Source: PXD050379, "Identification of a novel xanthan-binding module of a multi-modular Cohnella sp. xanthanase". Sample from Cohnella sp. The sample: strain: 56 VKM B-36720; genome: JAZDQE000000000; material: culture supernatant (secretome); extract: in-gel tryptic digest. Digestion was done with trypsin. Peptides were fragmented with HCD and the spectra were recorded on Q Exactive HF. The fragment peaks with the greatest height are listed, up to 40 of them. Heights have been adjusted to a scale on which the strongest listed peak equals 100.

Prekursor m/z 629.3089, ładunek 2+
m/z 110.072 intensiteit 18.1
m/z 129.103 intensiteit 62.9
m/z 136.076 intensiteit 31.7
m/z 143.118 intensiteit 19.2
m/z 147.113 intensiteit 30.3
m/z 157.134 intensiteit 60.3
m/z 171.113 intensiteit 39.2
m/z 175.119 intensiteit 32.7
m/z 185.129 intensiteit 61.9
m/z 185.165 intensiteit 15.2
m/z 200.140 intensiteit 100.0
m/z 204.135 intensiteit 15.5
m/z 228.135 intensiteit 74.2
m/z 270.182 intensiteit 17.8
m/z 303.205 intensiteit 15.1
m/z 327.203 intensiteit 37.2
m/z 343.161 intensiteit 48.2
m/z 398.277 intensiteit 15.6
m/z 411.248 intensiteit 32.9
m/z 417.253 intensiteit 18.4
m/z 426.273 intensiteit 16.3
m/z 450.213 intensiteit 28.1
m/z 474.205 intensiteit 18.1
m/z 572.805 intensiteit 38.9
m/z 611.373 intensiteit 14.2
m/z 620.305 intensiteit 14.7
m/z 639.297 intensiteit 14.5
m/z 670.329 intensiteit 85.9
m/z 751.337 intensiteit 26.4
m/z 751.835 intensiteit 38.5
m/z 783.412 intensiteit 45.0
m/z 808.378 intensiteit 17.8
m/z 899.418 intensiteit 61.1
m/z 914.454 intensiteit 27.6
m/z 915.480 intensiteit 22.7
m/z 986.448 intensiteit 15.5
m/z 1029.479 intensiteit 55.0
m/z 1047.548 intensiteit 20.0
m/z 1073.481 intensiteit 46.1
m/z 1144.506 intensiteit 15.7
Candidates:
* LASSPYFETDK, 99%
Formula: C57H84N12O20
Theoretical neutral mass: 1256.5925 Da
Share of listed intensity explained: 35%
Cleavages seen: 5 of 10
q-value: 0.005
Neutral mass: 1256.603 Da
Order not fixed by the main ion series: L1-A2, P5-Y6, F7-D10
Annotation:
m/z 110.072 intensiteit 18.1 <?>
m/z 129.103 intensiteit 62.9 <y1-H2O>
m/z 136.076 intensiteit 31.7 <imm Y>
m/z 143.118 intensiteit 19.2 <?>
m/z 147.113 intensiteit 30.3 <y1>
m/z 157.134 intensiteit 60.3 <a2>
m/z 171.113 intensiteit 39.2 <?>
m/z 175.119 intensiteit 32.7 <?>
m/z 185.129 intensiteit 61.9 <b2>
m/z 185.165 intensiteit 15.2 <?>
m/z 200.140 intensiteit 100.0 <?>
m/z 204.135 intensiteit 15.5 <?>
m/z 228.135 intensiteit 74.2 <?>
m/z 270.182 intensiteit 17.8 <?>
m/z 303.205 intensiteit 15.1 <?>
m/z 327.203 intensiteit 37.2 <?>
m/z 343.161 intensiteit 48.2 <internal-ASSP>
m/z 398.277 intensiteit 15.6 <?>
m/z 411.248 intensiteit 32.9 <?>
m/z 417.253 intensiteit 18.4 <?>
m/z 426.273 intensiteit 16.3 <?>
m/z 450.213 intensiteit 28.1 <y7++>
m/z 474.205 intensiteit 18.1 <?>
m/z 572.805 intensiteit 38.9 <?>
m/z 611.373 intensiteit 14.2 <?>
m/z 620.305 intensiteit 14.7 <p-H2O++>
m/z 639.297 intensiteit 14.5 <y5>
m/z 670.329 intensiteit 85.9 <?>
m/z 751.337 intensiteit 26.4 <?>
m/z 751.835 intensiteit 38.5 <?>
m/z 783.412 intensiteit 45.0 <?>
m/z 808.378 intensiteit 17.8 <?>
m/z 899.418 intensiteit 61.1 <y7>
m/z 914.454 intensiteit 27.6 <?>
m/z 915.480 intensiteit 22.7 <?>
m/z 986.448 intensiteit 15.5 <y8>
m/z 1029.479 intensiteit 55.0 <?>
m/z 1047.548 intensiteit 20.0 <?>
m/z 1073.481 intensiteit 46.1 <y9>
m/z 1144.506 intensiteit 15.7 <?>